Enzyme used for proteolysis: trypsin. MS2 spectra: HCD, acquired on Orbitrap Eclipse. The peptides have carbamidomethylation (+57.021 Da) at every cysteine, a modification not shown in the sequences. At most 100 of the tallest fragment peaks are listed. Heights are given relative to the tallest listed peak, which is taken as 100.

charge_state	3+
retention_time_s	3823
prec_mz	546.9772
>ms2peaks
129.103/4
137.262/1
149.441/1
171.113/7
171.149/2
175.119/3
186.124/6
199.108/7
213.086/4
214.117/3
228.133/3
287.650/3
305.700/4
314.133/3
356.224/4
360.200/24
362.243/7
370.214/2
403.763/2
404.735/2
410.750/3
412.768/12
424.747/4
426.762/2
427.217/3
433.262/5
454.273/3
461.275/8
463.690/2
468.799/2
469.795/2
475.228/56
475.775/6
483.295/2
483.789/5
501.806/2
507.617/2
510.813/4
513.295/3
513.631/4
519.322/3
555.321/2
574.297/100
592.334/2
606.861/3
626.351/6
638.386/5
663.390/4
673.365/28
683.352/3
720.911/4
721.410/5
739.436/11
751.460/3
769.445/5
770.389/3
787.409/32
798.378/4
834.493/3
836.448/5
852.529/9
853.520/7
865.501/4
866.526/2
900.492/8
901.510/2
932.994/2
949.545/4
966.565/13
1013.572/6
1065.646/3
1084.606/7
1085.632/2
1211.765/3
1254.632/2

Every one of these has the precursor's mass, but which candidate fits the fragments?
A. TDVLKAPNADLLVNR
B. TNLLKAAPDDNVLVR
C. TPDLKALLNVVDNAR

C: TPDLKALLNVVDNAR.

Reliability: secure
Annotated peaks: a2 at 171.113 | y1 at 175.119 | int(NV-CO) at 186.124 | b2 at 199.108 | int(PD) at 213.086 | int(NV) at 214.117 | int(LN) at 228.133 | y5 2+ at 287.650 | b3 at 314.133 | y3 at 360.200 | b7 2+ at 370.214 | b8 2+ at 426.762 | b4 at 427.217 | y4 at 475.228 | b9 2+ at 483.789 | y14 3+ at 513.295 | y14 3+ isotope at 513.631 | b5 at 555.321 | y5 at 574.297 | y11 2+ at 606.861 | b6 at 626.351 | int(PDLKAL) at 638.386 | y12 2+ at 663.390 | y6 at 673.365 | y13 2+ at 720.911 | b7-H2O at 721.410 | b7 at 739.436 | y14 2+ at 769.445 | y7-NH3 at 770.389 | y7 at 787.409 | b8-H2O at 834.493 | b8 at 852.529 | y8 at 900.492 | b9-NH3 at 949.545 | b9 at 966.565 | y9 at 1013.572 | b10 at 1065.646 | y10 at 1084.606